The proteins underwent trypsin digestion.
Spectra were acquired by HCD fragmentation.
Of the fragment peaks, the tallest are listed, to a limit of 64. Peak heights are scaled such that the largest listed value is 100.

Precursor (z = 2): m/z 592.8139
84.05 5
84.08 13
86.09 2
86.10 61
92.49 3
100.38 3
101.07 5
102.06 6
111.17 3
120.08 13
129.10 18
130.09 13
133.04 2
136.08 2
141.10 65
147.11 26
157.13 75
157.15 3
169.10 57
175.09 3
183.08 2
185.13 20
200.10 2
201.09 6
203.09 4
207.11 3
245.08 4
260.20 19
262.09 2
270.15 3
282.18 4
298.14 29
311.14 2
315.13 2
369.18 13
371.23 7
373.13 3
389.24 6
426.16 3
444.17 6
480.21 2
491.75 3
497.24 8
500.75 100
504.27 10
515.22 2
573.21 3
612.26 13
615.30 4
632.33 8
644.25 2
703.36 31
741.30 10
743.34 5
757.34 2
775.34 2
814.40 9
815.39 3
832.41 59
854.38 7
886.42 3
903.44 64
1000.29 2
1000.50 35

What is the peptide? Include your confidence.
{"ALPAEAQDELK": "99%"}

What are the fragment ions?
500.75 y(9)^2 | 157.13 a(2) | 141.10 int PA-CO | 903.44 y(8) | 86.10 imm(L/I) | 832.41 y(7) | 169.10 int PA | 1000.50 y(9) | 703.36 y(6) | 298.14 int PAE | 147.11 y(1) | 185.13 b(2) | 260.20 y(2) | 129.10 y(1)-H2O | 84.08 imm(K-NH3) | 130.09 y(1)-NH3 | 612.26 int PAEAQD | 369.18 int PAEA | 504.27 y(4) | 814.40 y(7)-H2O | 632.33 y(5) | 497.24 int PAEAQ | 371.23 y(3)-H2O | 201.09 int AE | 389.24 y(3) | 102.06 imm(E) | 444.17 int EAQD | 101.07 imm(Q) | 84.05 imm(E-H2O) | 282.18 b(3) | 245.08 int DE | 615.30 y(5)-NH3 | 373.13 int QDE | 886.42 y(8)-NH3 | 491.75 y(9)-H2O^2 | 183.08 int AE-H2O | 200.10 int AQ | 315.13 int AQD

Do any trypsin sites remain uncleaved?
Missed cleavages: none.

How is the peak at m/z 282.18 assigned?
m/z 282.18 is b(3): the first 3 residues (ALP), charge 1+.

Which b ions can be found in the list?
b2 and b3.

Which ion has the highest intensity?
It is y(9)^2 at m/z 500.75: the last 9 residues (PAEAQDELK), charge 2+.